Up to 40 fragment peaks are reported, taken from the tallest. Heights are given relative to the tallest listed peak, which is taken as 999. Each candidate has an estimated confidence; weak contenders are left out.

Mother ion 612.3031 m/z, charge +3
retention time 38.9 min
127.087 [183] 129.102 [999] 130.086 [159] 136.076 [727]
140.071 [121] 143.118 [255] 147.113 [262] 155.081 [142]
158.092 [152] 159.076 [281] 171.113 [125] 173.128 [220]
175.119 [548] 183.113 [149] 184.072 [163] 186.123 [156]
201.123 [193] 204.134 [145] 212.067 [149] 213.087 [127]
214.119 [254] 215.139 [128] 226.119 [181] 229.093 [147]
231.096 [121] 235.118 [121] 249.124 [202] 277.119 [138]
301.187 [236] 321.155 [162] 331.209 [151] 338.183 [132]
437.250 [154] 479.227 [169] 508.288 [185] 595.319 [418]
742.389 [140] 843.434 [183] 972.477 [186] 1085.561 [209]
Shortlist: {"NNTEYKLETFSAVYR": 0.99}
Mods: none
Chemical formula: C82H123N21O27
Precursor error: -1.2 ppm
Matched intensity: 39%
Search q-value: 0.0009
Residues the ladder does not order: T3-K6
Explained peaks:
127.087 [183] [?] 129.102 [999] [?] 130.086 [159] [?] 136.076 [727] [imm(Y)]
140.071 [121] [?] 143.118 [255] [?] 147.113 [262] [?] 155.081 [142] [?]
158.092 [152] [y1-NH3] 159.076 [281] [?] 171.113 [125] [?] 173.128 [220] [?]
175.119 [548] [y1] 183.113 [149] [?] 184.072 [163] [?] 186.123 [156] [?]
201.123 [193] [?] 204.134 [145] [?] 212.067 [149] [b2-NH3] 213.087 [127] [?]
214.119 [254] [?] 215.139 [128] [?] 226.119 [181] [?] 229.093 [147] [b2]
231.096 [121] [?] 235.118 [121] [?] 249.124 [202] [?] 277.119 [138] [?]
301.187 [236] [?] 321.155 [162] [y2-NH3] 331.209 [151] [?] 338.183 [132] [y2]
437.250 [154] [y3] 479.227 [169] [?] 508.288 [185] [y4] 595.319 [418] [y5]
742.389 [140] [y6] 843.434 [183] [y7] 972.477 [186] [y8] 1085.561 [209] [y9]

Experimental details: The proteins had been digested by trypsin. Ions fragmented via HCD.